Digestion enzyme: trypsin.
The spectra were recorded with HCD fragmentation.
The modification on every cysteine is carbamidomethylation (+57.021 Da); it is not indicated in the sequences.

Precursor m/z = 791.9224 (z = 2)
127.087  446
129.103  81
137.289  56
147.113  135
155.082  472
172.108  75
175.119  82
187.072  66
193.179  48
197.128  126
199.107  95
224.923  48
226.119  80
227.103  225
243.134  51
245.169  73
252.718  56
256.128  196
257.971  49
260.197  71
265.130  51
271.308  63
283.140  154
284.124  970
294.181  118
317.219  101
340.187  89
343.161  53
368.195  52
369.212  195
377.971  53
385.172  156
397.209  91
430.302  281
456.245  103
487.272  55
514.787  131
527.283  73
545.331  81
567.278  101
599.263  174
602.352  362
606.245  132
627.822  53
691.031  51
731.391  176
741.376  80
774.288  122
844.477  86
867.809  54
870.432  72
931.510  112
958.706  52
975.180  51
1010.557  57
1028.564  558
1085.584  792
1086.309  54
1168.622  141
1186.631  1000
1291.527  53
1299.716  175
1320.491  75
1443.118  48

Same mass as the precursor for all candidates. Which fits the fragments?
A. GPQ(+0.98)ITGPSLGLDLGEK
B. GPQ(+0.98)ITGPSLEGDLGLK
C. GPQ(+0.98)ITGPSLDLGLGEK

Answer: B (GPQ(+0.98)ITGPSLEGDLGLK). A count of matched b and y ions gives 12 for A, 17 for B and 12 for C.

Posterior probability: 95%
Peak labels: 147.11 [y1 +K]; 260.20 [y2 +L]; 317.22 [y3 +G]; 430.30 [y4 +L]; 545.33 [y5 +D]; 602.35 [y6 +G]; 731.39 [y7 +E]; 844.48 [y8 +L]; 931.51 [y9 +S]; 1028.56 [y10 +P]; 514.79 [y10++]; 1085.58 [y11 +G]; 1186.63 [y12 +T]; 1299.72 [y13 +I]; 155.08 [b2 +GP]; 284.12 [b3 +Q(+0.98)]; 397.21 [b4 +I]; 129.10 [y1-H2O]; 1010.56 [y10-H2O]; 1168.62 [y12-H2O]; 127.09 [a2]; 256.13 [a3]; 369.21 [a4]; 187.07 [int EG]; 199.11 [int PQ(+0.98)-CO]; 227.10 [int PQ(+0.98)]; 243.13 [int Q(+0.98)I]; 340.19 [int PQ(+0.98)I]; 343.16 [int TGPS]; 599.26 [int PSLEGD]